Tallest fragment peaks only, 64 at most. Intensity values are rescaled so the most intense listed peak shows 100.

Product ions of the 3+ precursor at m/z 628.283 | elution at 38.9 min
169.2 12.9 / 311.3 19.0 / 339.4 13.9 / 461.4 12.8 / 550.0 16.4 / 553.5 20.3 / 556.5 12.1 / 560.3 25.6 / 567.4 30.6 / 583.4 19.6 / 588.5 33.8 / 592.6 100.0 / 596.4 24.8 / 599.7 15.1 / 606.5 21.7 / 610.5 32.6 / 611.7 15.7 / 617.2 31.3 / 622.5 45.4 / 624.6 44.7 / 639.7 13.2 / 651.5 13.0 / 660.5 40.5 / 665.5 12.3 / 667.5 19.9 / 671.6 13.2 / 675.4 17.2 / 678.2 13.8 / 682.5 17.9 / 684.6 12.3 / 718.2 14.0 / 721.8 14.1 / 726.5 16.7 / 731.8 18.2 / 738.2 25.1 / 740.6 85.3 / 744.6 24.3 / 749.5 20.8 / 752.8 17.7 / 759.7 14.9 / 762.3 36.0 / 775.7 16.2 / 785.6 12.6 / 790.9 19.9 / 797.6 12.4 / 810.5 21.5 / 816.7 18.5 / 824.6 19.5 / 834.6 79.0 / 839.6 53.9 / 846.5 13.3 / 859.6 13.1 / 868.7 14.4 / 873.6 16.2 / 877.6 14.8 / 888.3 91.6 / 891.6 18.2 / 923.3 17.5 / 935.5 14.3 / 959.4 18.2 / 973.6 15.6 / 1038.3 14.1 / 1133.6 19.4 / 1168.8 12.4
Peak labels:
y4 553.5
y8++ 567.4
y9++ 617.2
prec-H2O+++ 622.5
y10++ 660.5
y5 682.5
y11++ 740.6
b13++ 790.9
y6 810.5
y13++ 834.6
y14++ 891.6
y7 973.6
y8 1133.6
Peptide: TNGMC[Carbamidomethyl]SVC[Carbamidomethyl]YKEHLQR, 0.99
Formula: C76H123N25O25S3
Calculated mass: 1881.8284 Da
Backbone bonds with an ion: 11 of 14
Order not shown by the fragments: G3-M4, H12-L13, Q14-R15

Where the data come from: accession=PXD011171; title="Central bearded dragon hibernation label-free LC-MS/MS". Origin (species): Pogona vitticeps. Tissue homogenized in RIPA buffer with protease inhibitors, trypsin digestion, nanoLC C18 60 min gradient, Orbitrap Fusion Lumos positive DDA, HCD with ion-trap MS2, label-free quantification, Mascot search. Protein digestion was performed with trypsin. Instrument: Orbitrap Fusion Lumos. Fragment masses are of low resolution, good to about 0.5 m/z.